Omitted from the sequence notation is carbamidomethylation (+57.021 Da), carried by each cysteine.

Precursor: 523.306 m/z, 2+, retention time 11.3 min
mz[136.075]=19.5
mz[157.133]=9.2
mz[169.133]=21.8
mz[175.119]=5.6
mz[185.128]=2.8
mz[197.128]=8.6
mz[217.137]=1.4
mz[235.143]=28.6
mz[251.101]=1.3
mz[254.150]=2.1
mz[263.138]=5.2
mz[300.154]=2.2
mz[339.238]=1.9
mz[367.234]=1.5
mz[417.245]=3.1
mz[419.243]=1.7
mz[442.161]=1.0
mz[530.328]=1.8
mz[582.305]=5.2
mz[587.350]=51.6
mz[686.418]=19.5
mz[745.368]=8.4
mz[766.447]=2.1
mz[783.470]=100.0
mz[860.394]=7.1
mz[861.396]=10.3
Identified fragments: 175.12 is y1 +R | 417.25 is y3 +LE | 530.33 is y4 +L | 587.35 is y5 +G | 686.42 is y6 +V | 783.47 is y7 +P | 263.14 is b2 +YV | 766.45 is y7-NH3 | 235.14 is a2 | 169.13 is internal-VP-CO | 197.13 is internal-VP | 254.15 is internal-PVG | 367.23 is internal-PVGL | 136.08 is Y immonium
Likeliest peptide: YVPVGLLER, probability 99%
PTMs: none; Formula: C49H80N12O13; Monoisotopic mass: 1044.5968 Da; Bond coverage: 6 of 8; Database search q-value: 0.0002; Residues whose order the peaks leave open: Y1-V2, L7-E8

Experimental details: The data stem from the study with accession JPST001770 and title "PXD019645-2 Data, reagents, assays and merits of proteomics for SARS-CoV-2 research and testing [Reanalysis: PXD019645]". The protein sample was treated with trypsin for digestion. Run on Orbitrap Fusion Lumos.